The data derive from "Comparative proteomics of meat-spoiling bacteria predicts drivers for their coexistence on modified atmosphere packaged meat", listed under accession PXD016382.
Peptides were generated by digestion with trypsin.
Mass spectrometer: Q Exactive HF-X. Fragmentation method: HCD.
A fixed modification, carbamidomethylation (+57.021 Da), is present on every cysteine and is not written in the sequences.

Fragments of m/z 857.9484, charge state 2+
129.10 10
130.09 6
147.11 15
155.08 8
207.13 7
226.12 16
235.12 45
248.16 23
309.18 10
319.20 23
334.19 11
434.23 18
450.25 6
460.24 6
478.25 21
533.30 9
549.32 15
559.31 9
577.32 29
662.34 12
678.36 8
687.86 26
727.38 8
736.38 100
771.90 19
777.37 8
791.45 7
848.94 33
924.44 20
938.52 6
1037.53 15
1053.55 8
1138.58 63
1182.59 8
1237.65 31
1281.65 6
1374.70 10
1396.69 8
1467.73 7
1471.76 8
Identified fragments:
  147.11 y1 +K
  248.16 y2 +T
  319.20 y3 +A
  434.23 y4 +D
  533.30 y5 +V
  662.34 y6 +E
  777.37 y7 +D
  924.44 y8 +F
  1037.53 y9 +L
  1138.58 y10 +T
  1237.65 y11 +V
  1374.70 y12 +H
  687.86 y12^2+
  1471.76 y13 +P
  736.38 y13^2+
  771.90 y14^2+ +A
  478.25 b5
  577.32 b6 +V
  678.36 b7 +T
  791.45 b8 +L
  938.52 b9 +F
  1053.55 b10 +D
  1182.59 b11 +E
  1281.65 b12 +V
  1396.69 b13 +D
  1467.73 b14 +A
  129.10 y1-H2O
  130.09 y1-NH3
  727.38 y13-H2O^2+
  155.08 b2-H2O
  226.12 b3-H2O
  460.24 b5-H2O
  559.31 b6-H2O
  450.25 a5
  549.32 a6
  848.94 prec-H2O^2+
  207.13 int(PH-CO)
  235.12 int(PH)
  334.19 int(PHV)
Candidate peptides:
- ATAPHVTLFDEVDATK [0.99]
Modifications: none | Monoisotopic mass: 1713.8574 Da | Backbone bonds with an ion: 14 of 15 | Neutral mass: 1713.882 Da | Residues the ladder does not order: A1-T2